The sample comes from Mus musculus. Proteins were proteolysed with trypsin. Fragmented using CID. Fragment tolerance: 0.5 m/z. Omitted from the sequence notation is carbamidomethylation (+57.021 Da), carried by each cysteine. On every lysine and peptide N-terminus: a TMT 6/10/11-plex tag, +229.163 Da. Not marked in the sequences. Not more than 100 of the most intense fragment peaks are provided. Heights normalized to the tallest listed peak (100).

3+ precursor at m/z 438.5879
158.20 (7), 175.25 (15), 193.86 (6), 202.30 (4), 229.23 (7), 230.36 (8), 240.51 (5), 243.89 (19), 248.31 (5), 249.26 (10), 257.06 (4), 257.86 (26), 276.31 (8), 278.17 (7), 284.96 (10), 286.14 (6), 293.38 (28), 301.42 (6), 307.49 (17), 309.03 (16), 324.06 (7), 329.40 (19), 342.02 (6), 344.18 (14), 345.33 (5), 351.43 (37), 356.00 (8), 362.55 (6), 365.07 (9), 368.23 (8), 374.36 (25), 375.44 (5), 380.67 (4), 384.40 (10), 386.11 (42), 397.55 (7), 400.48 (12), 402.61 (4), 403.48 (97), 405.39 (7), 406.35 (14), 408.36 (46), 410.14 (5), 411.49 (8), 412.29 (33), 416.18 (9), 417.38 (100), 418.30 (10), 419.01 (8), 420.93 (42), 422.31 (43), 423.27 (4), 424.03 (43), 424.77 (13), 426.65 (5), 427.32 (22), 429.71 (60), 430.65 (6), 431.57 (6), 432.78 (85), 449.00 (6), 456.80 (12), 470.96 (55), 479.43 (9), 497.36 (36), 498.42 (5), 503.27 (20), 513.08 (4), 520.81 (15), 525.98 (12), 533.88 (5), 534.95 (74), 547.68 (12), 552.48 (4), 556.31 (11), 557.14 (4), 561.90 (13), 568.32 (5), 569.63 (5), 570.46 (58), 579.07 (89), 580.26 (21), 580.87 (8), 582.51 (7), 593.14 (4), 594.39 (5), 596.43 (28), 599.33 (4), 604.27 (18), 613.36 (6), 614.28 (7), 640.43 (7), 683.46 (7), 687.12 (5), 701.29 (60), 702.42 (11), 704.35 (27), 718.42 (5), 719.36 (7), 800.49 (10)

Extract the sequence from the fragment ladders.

Precursor at m/z 438.5879 and 3+, hence neutral mass 1312.742 Da.

y-ion series, C-terminus onward, starting at 19.018 (water plus a proton):
y1 175.25: +156.23 = R
y3 374.36: +199.11 = a mass that would fit A + Q
y4 503.27: +128.91 = E
y5 604.27: +101.00 = T
y6 701.29: +97.02 = P
y7 800.49: +99.20 = V
Last y ion to whole peptide (MH+): 513.26 = a mass that would fit F + H, or H + M(+15.99), or Q + R, after taking off the terminal +229.16

Reading from the N-terminal end, the b series starts at a proton (1.007):
b1 386.11: +385.10 = R with the terminal +229.16
b3 613.36: +227.25 = a mass that would fit A + R, or L/I + N, or Q + V

Given the precursor mass, the b ion at 386.11 and the y ion at 800.49 break bonds that are 128.16 apart: Q

That gives RQVPTE<gap 199.11>R; these steps do not settle the rest.

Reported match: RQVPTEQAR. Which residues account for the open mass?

Gap 199.11 -> QA (199.096)
Calculated mass 1312.741 Da; observed 1312.742 Da.

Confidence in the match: 99%
Ion assignments: 175.25 [y1], 374.36 [y3], 503.27 [y4], 604.27 [y5], 701.29 [y6], 351.43 [y6(2+)], 800.49 [y7], 386.11 [b1], 257.86 [b2(2+)], 613.36 [b3], 307.49 [b3(2+)], 356.00 [b4(2+)], 406.35 [b5(2+)], 470.96 [b6(2+)], 534.95 [b7(2+)], 570.46 [b8(2+)], 596.43 [b3-17], 525.98 [b7-18(2+)], 432.78 [parent-18(3+)], 375.44 [y3 M+1], 702.42 [y6 M+1]